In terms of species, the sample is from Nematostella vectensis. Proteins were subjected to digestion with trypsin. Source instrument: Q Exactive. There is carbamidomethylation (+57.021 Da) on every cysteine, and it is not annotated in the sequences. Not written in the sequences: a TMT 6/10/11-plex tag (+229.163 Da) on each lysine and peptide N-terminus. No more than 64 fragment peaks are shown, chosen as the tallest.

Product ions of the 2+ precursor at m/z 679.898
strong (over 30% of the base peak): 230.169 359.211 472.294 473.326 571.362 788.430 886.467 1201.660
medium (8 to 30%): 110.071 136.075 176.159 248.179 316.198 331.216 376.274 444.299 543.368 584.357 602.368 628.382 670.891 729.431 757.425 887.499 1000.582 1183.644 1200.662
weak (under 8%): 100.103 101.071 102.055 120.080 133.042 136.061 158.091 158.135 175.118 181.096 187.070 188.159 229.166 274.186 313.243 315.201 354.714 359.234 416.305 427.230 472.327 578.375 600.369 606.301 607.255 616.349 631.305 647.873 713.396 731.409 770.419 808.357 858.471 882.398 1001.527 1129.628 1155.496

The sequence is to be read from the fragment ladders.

The 2+ precursor at m/z 679.898 corresponds to a neutral mass of 1357.781 Da.

Stepping through the y ions from the C-terminus, beginning from water plus a proton (19.018):
y1 376.274: +357.256 = K(+229.16)
y2 473.326: +97.052 = P
y3 602.368: +129.042 = E
y4 731.409: +129.041 = E
y5 788.430: +57.021 = G
y6 887.499: +99.069 = V
y7 1000.582: +113.083 = L/I
Last y -> MH+ (whole peptide): 358.21 = E with the terminal +229.16

Stepping through the b ions from the N-terminus, beginning from a proton (1.007):
b1 359.211: +358.204 = E with the terminal +229.16
b2 472.294: +113.083 = L/I
b3 571.362: +99.068 = V
b4 628.382: +57.020 = G
b5 757.425: +129.043 = E
b6 886.467: +129.042 = E
What remains between the final b ion and the whole peptide (MH+, less water)? 454.31 = a gap, perhaps K(+229.16) + P

ELVGEEPK matches; calculated mass 1357.786 Da. Caveat: nothing in these steps tells L from I.

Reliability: 99%
Peak identities: 102.055 -> immonium E, 187.070 -> internal-GE, 230.169 -> intact tag, 331.216 -> a1, 359.211 -> b1, 376.274 -> y1, 444.299 -> a2, 472.294 -> b2, 473.326 -> y2, 543.368 -> a3, 571.362 -> b3, 584.357 -> y3-18, 602.368 -> y3, 628.382 -> b4, 670.891 -> prec-18^2+, 713.396 -> y4-18, 729.431 -> a5, 731.409 -> y4, 757.425 -> b5, 770.419 -> y5-18, 788.430 -> y5, 858.471 -> a6, 886.467 -> b6, 887.499 -> y6, 1000.582 -> y7